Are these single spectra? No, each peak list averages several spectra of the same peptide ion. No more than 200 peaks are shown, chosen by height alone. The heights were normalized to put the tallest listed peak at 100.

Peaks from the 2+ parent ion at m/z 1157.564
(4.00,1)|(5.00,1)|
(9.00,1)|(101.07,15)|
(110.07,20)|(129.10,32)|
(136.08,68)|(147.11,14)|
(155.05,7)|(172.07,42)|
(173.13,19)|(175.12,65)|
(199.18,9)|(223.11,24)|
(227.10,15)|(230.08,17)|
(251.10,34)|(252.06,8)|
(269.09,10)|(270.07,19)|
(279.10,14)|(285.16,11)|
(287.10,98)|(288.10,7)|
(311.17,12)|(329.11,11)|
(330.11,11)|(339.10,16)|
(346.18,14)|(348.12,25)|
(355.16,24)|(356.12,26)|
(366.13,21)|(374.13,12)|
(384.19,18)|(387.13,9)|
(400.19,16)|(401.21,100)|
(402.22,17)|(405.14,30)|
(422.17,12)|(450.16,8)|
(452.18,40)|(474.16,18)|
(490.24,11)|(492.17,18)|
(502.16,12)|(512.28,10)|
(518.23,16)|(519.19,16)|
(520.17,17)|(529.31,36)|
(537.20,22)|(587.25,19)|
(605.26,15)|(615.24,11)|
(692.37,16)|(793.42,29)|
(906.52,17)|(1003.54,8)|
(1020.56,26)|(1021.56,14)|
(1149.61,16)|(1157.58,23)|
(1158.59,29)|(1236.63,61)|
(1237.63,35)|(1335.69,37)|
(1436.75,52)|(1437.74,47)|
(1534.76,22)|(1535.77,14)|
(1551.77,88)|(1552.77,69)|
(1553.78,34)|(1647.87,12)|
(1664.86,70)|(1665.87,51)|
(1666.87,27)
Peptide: GNDYSILN[+0.9840]TVSENLTYKPER, near certain
Bonds covered: 17 of 19
Residues the ladder does not order: G1-N2, P18-E19
Ions assigned: 136.08 = Y immonium, 155.05 = b2-NH3, 172.07 = b2, 175.12 = y1, 223.11 = int YS-CO, 227.10 = int PE, 230.08 = int ND, 251.10 = int YS, 269.09 = b3-H2O, 270.07 = b3-NH3, 279.10 = int DY, 287.10 = b3, 288.10 = b3 iso1, 348.12 = int DYS-H2O, 366.13 = int DYS, 384.19 = y3-NH3, 401.21 = y3, 402.22 = y3 iso1, 422.17 = a4, 450.16 = b4, 512.28 = y4-NH3, 519.19 = b5-H2O, 520.17 = b5-NH3, 529.31 = y4, 537.20 = b5, 692.37 = y5, 793.42 = y6, 906.52 = y7, 1020.56 = y8, 1021.56 = y8 iso1, 1149.61 = y9, 1236.63 = y10, 1237.63 = y10 iso1, 1335.69 = y11, 1436.75 = y12, 1437.74 = y12 iso1, 1534.76 = y13-NH3, 1535.77 = y13-NH3 iso1, 1551.77 = y13, 1552.77 = y13 iso1, 1553.78 = y13 iso2, 1664.86 = y14, 1665.87 = y14 iso1, 1666.87 = y14 iso2

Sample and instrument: Sample: Escherichia coli. Fragmentation: HCD.